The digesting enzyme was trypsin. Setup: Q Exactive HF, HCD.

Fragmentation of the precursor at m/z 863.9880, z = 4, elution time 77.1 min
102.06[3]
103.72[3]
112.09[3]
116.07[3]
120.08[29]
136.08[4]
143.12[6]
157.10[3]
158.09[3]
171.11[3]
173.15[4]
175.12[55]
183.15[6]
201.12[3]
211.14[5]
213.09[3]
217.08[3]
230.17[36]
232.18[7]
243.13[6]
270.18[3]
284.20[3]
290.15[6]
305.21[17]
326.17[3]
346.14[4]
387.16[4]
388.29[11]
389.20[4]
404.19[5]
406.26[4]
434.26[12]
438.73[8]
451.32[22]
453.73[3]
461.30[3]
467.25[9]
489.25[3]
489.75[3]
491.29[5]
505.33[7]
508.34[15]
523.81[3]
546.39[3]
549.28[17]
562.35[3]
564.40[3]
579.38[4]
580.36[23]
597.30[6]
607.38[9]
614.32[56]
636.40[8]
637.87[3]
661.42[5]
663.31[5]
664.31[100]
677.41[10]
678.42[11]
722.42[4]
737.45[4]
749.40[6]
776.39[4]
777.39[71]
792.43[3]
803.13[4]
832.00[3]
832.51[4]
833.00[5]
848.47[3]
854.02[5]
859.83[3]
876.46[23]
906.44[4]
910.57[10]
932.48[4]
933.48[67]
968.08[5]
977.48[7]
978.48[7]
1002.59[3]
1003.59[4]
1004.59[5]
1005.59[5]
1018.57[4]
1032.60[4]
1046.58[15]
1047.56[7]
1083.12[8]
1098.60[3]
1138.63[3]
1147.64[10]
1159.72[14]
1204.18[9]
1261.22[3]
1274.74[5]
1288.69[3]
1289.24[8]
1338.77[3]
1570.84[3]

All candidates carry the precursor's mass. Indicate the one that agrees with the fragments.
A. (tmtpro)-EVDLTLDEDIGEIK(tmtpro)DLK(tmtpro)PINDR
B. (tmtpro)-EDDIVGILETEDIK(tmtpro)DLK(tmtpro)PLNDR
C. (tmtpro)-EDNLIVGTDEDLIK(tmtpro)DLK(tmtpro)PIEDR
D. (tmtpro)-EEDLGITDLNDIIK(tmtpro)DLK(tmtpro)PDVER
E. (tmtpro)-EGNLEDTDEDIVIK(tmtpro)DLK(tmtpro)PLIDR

Chosen: B ((tmtpro)-EDDIVGILETEDIK(tmtpro)DLK(tmtpro)PLNDR). Tally of matched b and y ions: 15 for A, 28 for B, 4 for C, 2 for D and 3 for E.

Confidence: near certain, 99%
Fragment matches:
imm. E	102.06
imm. R-NH3	112.09
GI-CO internal	143.12
VG internal	157.10
y1-NH3	158.09
GI internal	171.11
y1	175.12
PL-CO internal	183.15
PL internal	211.14
LE internal	243.13
IVG internal	270.18
GIL internal	284.20
y2	290.15
tag ion	305.21
y3-NH3	387.16
y3	404.19
a1	406.26
b1	434.26
y6^2+	523.81
IK(tmtpro) internal	546.39
b2	549.28
y7^2+	580.36
y5-NH3	597.30
y10^3+	607.38
y5	614.32
y8^2+	637.87
DIK(tmtpro) internal	661.42
b3	664.31
y13^3+	722.42
a4	749.40
b4	777.39
y15^3+	803.13
a5	848.47
y9^2+	854.02
y17^3+	859.83
b5	876.46
y10^2+	910.57
b6	933.48
y11^2+	968.08
y12^2+	1032.60
y13^2+	1083.12
y7	1159.72
y15^2+	1204.18
y8	1274.74
b9	1288.69
y17^2+	1289.24
y18^2+	1338.77